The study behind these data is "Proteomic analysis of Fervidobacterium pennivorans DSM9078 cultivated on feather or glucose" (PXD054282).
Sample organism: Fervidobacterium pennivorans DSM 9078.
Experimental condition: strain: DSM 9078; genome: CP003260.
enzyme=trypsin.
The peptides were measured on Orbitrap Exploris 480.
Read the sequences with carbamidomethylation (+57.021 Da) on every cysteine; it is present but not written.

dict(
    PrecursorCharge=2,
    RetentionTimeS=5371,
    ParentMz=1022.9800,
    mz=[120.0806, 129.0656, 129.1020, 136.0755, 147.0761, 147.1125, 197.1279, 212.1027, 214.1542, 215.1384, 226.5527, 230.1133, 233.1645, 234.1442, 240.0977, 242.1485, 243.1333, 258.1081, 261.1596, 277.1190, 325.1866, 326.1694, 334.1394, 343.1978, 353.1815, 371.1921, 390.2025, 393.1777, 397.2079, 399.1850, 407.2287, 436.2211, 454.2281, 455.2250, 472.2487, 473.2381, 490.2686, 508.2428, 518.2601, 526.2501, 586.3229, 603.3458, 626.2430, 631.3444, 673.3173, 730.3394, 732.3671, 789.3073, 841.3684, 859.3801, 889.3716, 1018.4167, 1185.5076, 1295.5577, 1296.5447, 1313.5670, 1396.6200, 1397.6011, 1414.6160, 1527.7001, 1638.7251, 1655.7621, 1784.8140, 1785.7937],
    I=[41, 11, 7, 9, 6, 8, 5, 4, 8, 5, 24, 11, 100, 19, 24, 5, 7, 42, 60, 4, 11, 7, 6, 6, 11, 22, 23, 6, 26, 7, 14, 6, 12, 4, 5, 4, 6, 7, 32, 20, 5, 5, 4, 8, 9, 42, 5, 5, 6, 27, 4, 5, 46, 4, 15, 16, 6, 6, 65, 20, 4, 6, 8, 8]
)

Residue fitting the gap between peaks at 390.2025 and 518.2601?
Measured gap 128.0576 versus residue mass 128.0586: a match to glutamine (Q).

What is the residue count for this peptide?
The peptide is 16 residues long.

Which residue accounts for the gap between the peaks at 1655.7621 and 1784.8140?
gap=129.0519; residue=glutamate (E); residue mass=129.0426

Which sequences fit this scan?
* FIEQITQYYEGFEYSK | very high

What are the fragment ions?
233.1645 -> a2, 1414.6160 -> y11, 261.1596 -> b2, 1185.5076 -> y9, 730.3394 -> y6, 258.1081 -> EQ internal, 120.0806 -> immonium F, 518.2601 -> b4, 859.3801 -> y7, 397.2079 -> y3, 240.0977 -> EQ-H2O internal, 390.2025 -> b3, 371.1921 -> IEQ internal, 526.2501 -> y4, 1527.7001 -> y12, 234.1442 -> y2, 1313.5670 -> y10, 1296.5447 -> y10-NH3, 230.1133 -> TQ internal, 325.1866 -> QIT-H2O internal, 353.1815 -> IEQ-H2O internal, 673.3173 -> y5, 136.0755 -> immonium Y, 214.1542 -> QI-CO internal, 631.3444 -> b5, 147.1125 -> y1, 1784.8140 -> y14, 129.1020 -> y1-H2O, 243.1333 -> IE internal, 508.2428 -> y4-H2O, 393.1777 -> TQY internal, 841.3684 -> y7-H2O, 1655.7621 -> y13, 343.1978 -> QIT internal, 490.2686 -> a4, 334.1394 -> EGF internal, 603.3458 -> a5, 197.1279 -> IT-H2O internal, 242.1485 -> QI internal, 215.1384 -> IT internal, 277.1190 -> FE internal, 1295.5577 -> y10-H2O, 1638.7251 -> y13-NH3, 212.1027 -> TQ-H2O internal

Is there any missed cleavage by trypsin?
None present.

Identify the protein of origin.
Isoleucine--tRNA ligase (ileS, Q9XDB4), residues 682 to 697.

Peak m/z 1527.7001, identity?
Peak at m/z 1527.7001, assigned y12: the last 12 residues (ITQYYEGFEYSK), charge 1+.